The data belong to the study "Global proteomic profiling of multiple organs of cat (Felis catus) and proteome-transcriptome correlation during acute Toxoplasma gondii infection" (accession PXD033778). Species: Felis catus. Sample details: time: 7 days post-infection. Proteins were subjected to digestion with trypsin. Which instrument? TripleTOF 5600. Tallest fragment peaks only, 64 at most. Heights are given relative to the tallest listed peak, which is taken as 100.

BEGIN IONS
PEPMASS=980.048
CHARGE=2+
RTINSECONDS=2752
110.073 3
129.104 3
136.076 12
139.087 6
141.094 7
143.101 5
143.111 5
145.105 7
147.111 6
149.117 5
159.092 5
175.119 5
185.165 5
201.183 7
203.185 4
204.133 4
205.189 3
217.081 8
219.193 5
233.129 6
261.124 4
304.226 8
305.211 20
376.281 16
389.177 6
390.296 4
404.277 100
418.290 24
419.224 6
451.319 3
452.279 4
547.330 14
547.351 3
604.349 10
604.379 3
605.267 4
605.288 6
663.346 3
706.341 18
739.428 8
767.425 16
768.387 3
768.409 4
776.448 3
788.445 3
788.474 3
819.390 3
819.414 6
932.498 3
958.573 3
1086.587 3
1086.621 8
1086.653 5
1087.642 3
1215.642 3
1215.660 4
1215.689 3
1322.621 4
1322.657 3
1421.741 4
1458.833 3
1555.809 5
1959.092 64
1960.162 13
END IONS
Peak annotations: imm(W) at 159.092, y1+ at 175.119, tag ion at 305.211, a1+ at 376.281, b1+ at 404.277, y5+ at 604.349, y7+ at 788.474, y9+ at 958.573, y11+ at 1086.621, y12+ at 1215.660, y15+ at 1555.809, p+ at 1959.092
Possible peptides:
  [iTRAQ8plex]-VPGWEGAGILASTLQR	90%
Modified residues: an iTRAQ 8-plex tag on the N-terminus; Chemical formula: C81[13C]7H143N24[15N]O25; Share of listed intensity explained: 45%; Bonds covered: 7 of 15; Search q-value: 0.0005; Neutral mass: 1958.081 Da